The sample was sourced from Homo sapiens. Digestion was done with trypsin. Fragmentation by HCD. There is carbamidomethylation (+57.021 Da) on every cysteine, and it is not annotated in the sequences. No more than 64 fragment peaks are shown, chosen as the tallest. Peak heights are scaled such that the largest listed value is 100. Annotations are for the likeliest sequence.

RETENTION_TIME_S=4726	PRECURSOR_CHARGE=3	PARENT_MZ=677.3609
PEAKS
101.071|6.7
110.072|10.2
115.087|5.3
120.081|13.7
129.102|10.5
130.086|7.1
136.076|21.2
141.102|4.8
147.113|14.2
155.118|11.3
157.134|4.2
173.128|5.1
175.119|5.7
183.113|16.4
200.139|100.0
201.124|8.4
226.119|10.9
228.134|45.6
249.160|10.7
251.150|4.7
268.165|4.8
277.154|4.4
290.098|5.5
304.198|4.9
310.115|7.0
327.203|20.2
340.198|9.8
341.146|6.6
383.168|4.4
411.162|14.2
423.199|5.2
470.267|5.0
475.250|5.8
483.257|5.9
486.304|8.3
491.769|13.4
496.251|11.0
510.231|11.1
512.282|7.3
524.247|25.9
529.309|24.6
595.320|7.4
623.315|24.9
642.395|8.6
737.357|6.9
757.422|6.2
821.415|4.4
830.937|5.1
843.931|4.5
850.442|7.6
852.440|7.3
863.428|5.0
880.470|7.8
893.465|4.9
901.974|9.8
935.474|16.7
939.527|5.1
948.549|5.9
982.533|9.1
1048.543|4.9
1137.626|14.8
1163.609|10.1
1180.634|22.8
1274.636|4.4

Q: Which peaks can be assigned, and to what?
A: 147.113 y1 +K | 529.309 y4 +PQ(+0.98)R | 642.395 y5 +L | 757.422 y6 +D | 982.533 y8 +PQ | 491.769 y8 2+ | 1180.634 y10 +PT | 852.440 y15 2+ | 901.974 y16 2+ +V | 228.134 b2 +NL | 327.203 b3 +V | 737.357 b7 | 850.442 b8 +I | 1048.543 b10 +PT | 129.102 y1-H2O | 130.086 y1-NH3 | 512.282 y4-NH3 | 483.257 y8-NH3 2+ | 1163.609 y10-NH3 | 843.931 y15-NH3 2+ | 893.465 y16-NH3 2+ | 200.139 a2 | 173.128 int(VT-CO) | 183.113 int(VT-H2O) | 201.124 int(VT) | 226.119 int(PQ) | 251.150 int(HI) | 310.115 int(GDH) | 341.146 int(PQD) | 411.162 int(TGDH) | 423.199 int(GDHI) | 101.071 immonium Q | 110.072 immonium H

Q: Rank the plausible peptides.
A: NLVTGDHIPTPQDLPQ(+0.98)RK
Certainty: strong, 95%

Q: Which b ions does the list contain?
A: b2, b3, b7, b8 and b10.

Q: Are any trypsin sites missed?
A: 1 altogether: after R17.